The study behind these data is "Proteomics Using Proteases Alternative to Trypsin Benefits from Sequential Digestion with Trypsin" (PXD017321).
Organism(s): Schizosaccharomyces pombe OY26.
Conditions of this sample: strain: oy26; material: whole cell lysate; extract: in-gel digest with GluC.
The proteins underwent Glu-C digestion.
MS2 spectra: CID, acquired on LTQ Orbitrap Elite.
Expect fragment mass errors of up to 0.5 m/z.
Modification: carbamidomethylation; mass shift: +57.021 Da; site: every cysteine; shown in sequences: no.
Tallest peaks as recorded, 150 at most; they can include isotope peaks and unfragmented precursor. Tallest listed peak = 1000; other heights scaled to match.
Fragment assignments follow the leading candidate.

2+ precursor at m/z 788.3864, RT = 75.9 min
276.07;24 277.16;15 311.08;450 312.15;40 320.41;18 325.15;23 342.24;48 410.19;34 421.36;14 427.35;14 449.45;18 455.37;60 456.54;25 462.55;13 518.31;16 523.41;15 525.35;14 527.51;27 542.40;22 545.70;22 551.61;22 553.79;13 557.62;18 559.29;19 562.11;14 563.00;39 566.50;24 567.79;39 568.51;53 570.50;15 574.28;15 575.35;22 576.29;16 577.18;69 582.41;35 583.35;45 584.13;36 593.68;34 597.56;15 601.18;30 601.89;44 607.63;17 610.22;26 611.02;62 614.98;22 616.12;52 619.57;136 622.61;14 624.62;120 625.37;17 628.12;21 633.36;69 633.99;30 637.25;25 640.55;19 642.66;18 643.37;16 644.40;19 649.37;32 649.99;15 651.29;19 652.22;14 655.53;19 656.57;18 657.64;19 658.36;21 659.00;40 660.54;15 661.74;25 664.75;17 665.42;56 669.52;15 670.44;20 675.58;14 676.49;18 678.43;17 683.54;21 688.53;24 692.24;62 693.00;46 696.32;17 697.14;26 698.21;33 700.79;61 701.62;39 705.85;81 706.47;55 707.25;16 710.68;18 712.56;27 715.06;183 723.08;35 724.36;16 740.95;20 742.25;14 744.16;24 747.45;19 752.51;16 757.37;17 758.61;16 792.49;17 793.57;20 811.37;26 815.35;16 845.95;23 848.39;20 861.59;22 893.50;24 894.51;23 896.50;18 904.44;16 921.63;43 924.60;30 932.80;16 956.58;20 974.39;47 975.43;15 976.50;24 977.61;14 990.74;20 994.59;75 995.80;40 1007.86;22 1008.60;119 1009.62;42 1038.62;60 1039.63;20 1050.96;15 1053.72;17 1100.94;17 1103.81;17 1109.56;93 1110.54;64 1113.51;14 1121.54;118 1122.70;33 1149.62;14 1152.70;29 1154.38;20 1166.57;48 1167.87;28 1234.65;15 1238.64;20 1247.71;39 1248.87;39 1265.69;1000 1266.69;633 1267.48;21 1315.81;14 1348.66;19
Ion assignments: 311.08 is y2 +YE, 410.19 is y3 +V, 582.41 is y5 +DG, 1008.60 is y9, 1121.54 is y10 +I, 342.24 is b3 +LNN, 455.37 is b4 +I, 568.51 is b5 +I, 893.50 is b8 +SHT, 994.59 is b9 +T, 1109.56 is b10 +D, 1166.57 is b11 +G, 1265.69 is b12 +V, 715.06 is b13^2 +Y, 325.15 is b3-NH3, 976.50 is b9-H2O, 1247.71 is b12-H2O, 705.85 is b13-H2O^2, 456.54 is b4 M+1, 1009.62 is y9 M+1, 1110.54 is b10 M+1, 1122.70 is y10 M+1, 1266.69 is b12 M+1
Best hit: LNNIISHTTDGVYE
Confidence: confident, 99%
Precursor error: +0.4 ppm
Share of listed intensity explained: 50%
Bond coverage: 9 of 13
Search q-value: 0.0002
Protein's organism: Schizosaccharomyces pombe
Observed mass: 1574.758 Da
Order taken from the database: L1-N3, S6-T8